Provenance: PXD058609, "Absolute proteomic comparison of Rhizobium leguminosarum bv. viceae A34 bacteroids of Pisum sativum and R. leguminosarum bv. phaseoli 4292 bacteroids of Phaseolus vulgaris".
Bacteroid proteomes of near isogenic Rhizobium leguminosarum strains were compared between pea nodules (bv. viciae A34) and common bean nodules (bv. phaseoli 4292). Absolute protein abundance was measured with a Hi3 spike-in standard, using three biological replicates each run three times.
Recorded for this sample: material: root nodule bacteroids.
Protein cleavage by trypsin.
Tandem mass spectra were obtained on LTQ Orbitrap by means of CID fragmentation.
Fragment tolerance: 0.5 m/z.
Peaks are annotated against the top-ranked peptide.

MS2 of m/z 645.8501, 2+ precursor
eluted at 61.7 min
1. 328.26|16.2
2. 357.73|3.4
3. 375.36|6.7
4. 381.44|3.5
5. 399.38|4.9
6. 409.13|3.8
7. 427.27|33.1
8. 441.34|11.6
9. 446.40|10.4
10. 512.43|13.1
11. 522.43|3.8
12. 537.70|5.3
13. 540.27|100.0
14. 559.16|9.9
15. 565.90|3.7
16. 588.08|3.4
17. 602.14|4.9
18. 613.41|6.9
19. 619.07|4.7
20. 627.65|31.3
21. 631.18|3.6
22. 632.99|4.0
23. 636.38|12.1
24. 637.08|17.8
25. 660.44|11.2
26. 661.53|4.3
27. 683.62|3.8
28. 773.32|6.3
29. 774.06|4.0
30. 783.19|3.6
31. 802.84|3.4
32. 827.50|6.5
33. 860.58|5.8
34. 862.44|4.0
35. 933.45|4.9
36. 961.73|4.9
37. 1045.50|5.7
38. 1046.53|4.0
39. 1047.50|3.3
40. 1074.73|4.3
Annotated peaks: y3 = 375.36, y4 = 446.40, y5 = 559.16, y6 = 660.44, y8 = 860.58, y9 = 961.73, y10 = 1074.73, b10 = 1045.50, b6-H2O = 613.41, b8-H2O = 827.50, p-H2O²⁺ = 637.08, y6+i = 661.53, b10+i = 1046.53
Best candidate: SELTSLTIAEAR
Match confidence: 99%
Molecular formula: C54H95N15O21
Theoretical neutral mass: 1289.6827 Da
Source protein: Glutamyl-tRNA(Gln) amidotransferase subunit A (gatA, B5ZMJ0)
Location: 2-13